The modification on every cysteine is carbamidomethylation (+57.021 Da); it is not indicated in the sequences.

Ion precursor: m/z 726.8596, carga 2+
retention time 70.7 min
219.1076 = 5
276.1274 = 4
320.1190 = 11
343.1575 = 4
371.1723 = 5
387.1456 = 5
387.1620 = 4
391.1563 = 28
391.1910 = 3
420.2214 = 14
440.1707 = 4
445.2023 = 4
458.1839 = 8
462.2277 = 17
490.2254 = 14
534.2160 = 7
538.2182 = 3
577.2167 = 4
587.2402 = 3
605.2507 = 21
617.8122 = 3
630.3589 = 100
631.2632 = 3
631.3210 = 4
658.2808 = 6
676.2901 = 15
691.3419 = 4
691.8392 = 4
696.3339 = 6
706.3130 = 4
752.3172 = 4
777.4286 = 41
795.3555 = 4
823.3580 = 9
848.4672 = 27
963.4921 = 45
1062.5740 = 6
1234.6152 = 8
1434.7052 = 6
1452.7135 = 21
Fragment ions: 420.2214 is y3 +CIK, 630.3589 is y5 +PL, 777.4286 is y6 +F, 848.4672 is y7 +A, 963.4921 is y8 +D, 1062.5740 is y9 +V, 1234.6152 is y11 +GD, 617.8122 is y11²⁺, 691.3419 is y12²⁺ +F, 219.1076 is b2 +AF, 276.1274 is b3 +G, 391.1563 is b4 +D, 490.2254 is b5 +V, 605.2507 is b6 +D, 676.2901 is b7 +A, 823.3580 is b8 +F, 587.2402 is b6-H2O, 658.2808 is b7-H2O, 1452.7135 is p, 371.1723 is int(PLC), 691.8392 is y12²⁺ isotope
Top candidate: AFGDVDAFPLCIK
Match confidence: very strong, 99%
Modifications: only the fixed ones
Theoretical neutral mass: 1451.7119 Da
Precursor error: -5.0 ppm
Observed mass: 1451.705 Da

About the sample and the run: The sample was digested using trypsin.